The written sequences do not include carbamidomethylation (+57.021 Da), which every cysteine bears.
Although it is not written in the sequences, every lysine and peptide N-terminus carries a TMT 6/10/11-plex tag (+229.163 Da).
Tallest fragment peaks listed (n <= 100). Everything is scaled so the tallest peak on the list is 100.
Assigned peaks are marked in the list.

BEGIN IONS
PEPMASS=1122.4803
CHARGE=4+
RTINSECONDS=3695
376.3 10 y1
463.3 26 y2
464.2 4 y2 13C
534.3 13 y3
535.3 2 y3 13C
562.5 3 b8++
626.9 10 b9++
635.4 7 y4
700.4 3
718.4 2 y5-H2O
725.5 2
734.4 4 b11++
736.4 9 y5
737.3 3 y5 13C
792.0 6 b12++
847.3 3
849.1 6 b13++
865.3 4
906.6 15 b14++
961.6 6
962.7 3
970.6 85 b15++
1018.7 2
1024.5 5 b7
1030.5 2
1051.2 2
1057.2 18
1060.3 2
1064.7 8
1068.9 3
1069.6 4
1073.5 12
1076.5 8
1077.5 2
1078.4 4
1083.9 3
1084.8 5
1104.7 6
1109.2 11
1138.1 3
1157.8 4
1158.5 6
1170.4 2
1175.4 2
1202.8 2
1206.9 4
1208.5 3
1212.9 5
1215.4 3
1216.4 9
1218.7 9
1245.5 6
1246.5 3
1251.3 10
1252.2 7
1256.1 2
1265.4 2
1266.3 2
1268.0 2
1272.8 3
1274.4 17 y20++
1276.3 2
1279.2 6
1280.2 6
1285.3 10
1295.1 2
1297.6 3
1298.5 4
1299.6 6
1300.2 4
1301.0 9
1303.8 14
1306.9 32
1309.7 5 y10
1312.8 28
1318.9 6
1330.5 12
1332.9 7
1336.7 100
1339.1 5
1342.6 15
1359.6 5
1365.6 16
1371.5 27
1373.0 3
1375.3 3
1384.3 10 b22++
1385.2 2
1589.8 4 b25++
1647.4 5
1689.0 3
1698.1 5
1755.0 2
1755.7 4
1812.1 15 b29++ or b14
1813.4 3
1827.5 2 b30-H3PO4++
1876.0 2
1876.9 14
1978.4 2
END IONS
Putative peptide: TINNQHSVESQDNDQPDYDS(ph)VAS(ph)DEDTDLETTASK (0.75); else TINNQHSVESQDNDQPDY(ph)DS(ph)VASDEDTDLETTASK (0.10)
From protein: ARF GTPase-activating protein GIT2 (GIT2, Q14161)
Neutral mass: 4485.892 Da

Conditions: Sample species: Homo sapiens. Sample details: strain: HEK293T; material: cells; extract: phosphopeptide enrichment (Fe-NTA); fraction: 3. Protease: trypsin. Instrument: Orbitrap Fusion Lumos; fragmentation: CID. Fragments were measured at unit resolution, so match them within 0.5 m/z.